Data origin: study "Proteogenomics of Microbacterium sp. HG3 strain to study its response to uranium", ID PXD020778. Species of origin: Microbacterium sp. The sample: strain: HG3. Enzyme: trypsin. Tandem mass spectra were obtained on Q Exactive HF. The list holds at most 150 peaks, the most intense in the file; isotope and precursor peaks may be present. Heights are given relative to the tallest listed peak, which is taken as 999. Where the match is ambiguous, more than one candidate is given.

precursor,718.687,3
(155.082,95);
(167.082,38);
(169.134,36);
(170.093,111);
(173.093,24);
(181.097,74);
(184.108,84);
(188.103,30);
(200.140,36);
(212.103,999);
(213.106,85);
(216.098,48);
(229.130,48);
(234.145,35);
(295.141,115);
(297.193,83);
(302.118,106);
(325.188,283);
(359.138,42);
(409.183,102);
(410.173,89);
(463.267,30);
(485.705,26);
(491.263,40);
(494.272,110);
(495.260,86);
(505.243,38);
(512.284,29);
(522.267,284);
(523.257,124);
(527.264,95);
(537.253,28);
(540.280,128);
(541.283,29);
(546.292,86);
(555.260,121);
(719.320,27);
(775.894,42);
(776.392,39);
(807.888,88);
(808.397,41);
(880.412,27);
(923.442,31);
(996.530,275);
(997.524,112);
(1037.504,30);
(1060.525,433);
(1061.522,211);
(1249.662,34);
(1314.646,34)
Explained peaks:
188.103: a3
216.098: b3
234.145: y2
295.141: b4-H2O
302.118: int. PGM(ox)
325.188: int. PNI
359.138: int. PGM(ox)G
409.183: b5-H2O
410.173: b5-NH3
512.284: a6
522.267: b6-H2O
523.257: b6-NH3
540.280: b6
541.283: b6 iso1
546.292: y6
555.260: int. PGM(ox)GPV
775.894: y17-CH4SO 2+
776.392: y17-CH4SO 2+ iso1
807.888: y17 2+
880.412: b10-H2O
996.530: y11-CH4SO
1060.525: y11
1061.522: y11 iso1
1249.662: y14-CH4SO
Potential peptides:
1. GGTPNIPGM(ox)GPVPGM(ox)GRPGASSK - 60%
Measured neutral mass: 2153.039 Da